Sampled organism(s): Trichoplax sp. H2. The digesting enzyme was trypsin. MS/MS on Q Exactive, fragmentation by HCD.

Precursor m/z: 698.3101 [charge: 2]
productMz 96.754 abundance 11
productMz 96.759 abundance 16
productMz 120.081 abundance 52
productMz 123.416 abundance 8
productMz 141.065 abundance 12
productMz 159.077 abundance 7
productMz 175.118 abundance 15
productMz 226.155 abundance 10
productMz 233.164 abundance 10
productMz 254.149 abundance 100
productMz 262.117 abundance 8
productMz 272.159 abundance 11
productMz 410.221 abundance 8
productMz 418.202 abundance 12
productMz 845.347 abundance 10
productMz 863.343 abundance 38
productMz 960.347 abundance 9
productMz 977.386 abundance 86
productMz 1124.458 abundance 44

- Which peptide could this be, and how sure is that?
  #1 GTLFNSNEDNER (prob. 0.99)

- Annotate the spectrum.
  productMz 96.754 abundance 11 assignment ?
productMz 96.759 abundance 16 assignment ?
productMz 120.081 abundance 52 assignment F immonium
productMz 123.416 abundance 8 assignment ?
productMz 141.065 abundance 12 assignment b2-18
productMz 159.077 abundance 7 assignment b2
productMz 175.118 abundance 15 assignment y1
productMz 226.155 abundance 10 assignment ?
productMz 233.164 abundance 10 assignment ?
productMz 254.149 abundance 100 assignment b3-18
productMz 262.117 abundance 8 assignment int. FN
productMz 272.159 abundance 11 assignment b3
productMz 410.221 abundance 8 assignment ?
productMz 418.202 abundance 12 assignment y3
productMz 845.347 abundance 10 assignment ?
productMz 863.343 abundance 38 assignment y7
productMz 960.347 abundance 9 assignment ?
productMz 977.386 abundance 86 assignment y8
productMz 1124.458 abundance 44 assignment y9

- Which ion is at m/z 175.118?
  The signal at m/z 175.118 corresponds to y1, namely the last residue (R), charge 1+.

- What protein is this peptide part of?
  Apoptosis inhibitor 5 (TRIADDRAFT_62351, B3SDJ2, Trichoplax adhaerens), residues 175 to 186.

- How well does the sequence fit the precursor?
  Against the calculated m/z of 698.3104, the error is -0.4 ppm.